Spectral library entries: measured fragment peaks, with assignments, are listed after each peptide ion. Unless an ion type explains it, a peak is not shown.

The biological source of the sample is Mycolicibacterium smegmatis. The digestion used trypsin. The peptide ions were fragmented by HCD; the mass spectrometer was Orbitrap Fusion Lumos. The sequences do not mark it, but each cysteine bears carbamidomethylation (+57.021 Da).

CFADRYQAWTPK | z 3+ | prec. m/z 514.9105
1. 133.042[23] a1
2. 136.075[10] immonium Y
3. 159.091[10] immonium W
4. 226.153[18] y2-H2O
5. 244.164[67] y2
6. 280.110[84] a2
7. 308.105[11] b2
8. 345.212[13] y3
9. 379.142[6] b3
10. 471.197[5] b7 2+
11. 508.904[19] prec-H2O 3+
12. 509.238[22] prec-H2O 3+ 13C
13. 525.278[12] y8 2+
14. 582.790[22] y9 2+
15. 609.304[22] y10-H2O 2+
16. 618.309[100] y10 2+
17. 691.843[33] y11 2+
18. 796.297[5] b6-NH3
Estimated confidence: 99%

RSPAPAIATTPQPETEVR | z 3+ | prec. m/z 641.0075
1. 185.091[8] internal SP
2. 198.123[4] internal PQ-CO
3. 226.118[21] internal PQ
4. 274.186[6] y2
5. 290.662[7] b6 2+
6. 347.204[12] b7 2+
7. 365.690[3] y6 2+
8. 382.722[5] b8 2+
9. 412.228[9] b4
10. 424.241[21] b9-H2O 2+
11. 474.765[28] b10-H2O 2+
12. 478.244[23] y8 2+
13. 504.276[9] y4
14. 552.322[4] a6
15. 580.318[40] b6
16. 665.409[5] a7
17. 693.401[22] b7
18. 730.370[72] y6
19. 736.441[4] a8
20. 764.438[29] b8
21. 847.476[13] b9-H2O
22. 858.424[7] y7
23. 865.492[4] b9
24. 938.539[7] a10
25. 955.481[100] y8
26. 966.534[20] b10
27. 1056.528[9] y9
28. 1157.585[6] y10
Estimated confidence: 99%